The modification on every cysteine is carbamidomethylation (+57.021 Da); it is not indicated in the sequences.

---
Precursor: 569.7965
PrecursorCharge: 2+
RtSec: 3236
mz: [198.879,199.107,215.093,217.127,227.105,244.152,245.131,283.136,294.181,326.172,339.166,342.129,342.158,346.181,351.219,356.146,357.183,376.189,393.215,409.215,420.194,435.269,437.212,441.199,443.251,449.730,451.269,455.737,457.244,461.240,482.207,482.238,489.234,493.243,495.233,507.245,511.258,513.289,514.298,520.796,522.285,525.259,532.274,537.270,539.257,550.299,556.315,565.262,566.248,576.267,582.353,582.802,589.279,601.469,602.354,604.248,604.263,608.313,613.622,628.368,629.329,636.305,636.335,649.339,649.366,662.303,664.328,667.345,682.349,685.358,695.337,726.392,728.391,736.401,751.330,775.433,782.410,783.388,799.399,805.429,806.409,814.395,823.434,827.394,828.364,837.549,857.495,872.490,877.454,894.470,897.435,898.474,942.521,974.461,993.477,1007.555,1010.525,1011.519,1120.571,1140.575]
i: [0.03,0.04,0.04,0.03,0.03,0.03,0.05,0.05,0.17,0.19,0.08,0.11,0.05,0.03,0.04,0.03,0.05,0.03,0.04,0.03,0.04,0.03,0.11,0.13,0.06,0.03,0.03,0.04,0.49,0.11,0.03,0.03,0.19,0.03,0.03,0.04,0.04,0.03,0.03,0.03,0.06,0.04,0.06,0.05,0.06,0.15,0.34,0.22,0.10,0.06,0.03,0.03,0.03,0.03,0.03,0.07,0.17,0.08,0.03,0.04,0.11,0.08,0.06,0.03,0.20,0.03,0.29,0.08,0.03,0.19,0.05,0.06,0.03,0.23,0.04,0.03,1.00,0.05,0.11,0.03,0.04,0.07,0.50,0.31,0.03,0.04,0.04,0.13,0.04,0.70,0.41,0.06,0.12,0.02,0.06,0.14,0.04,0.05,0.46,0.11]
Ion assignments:
894.47: y8
823.43: y7
736.40: y6
649.37: y5
550.30: y4
1007.56: y9
437.21: y3
245.13: b2
806.41: y7-17
877.45: y8-17
420.19: y3-17
805.43: y7-18
376.19: int. IFD
Best candidate: MLASSVIFDR
Confidence: high
Lower-ranked matches: none close
PTMs: none
Precursor error: -6.0 ppm
Intensity explained: 22%
Bond coverage: 7 of 9
Measured neutral mass: 1137.578 Da
Residues whose order the peaks leave open: F8-R10

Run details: organism=Adineta vaga. Experimental condition: material: whole animal soluble protein extract. Digestion was done with trypsin. Acquisition instrument: timsTOF Pro.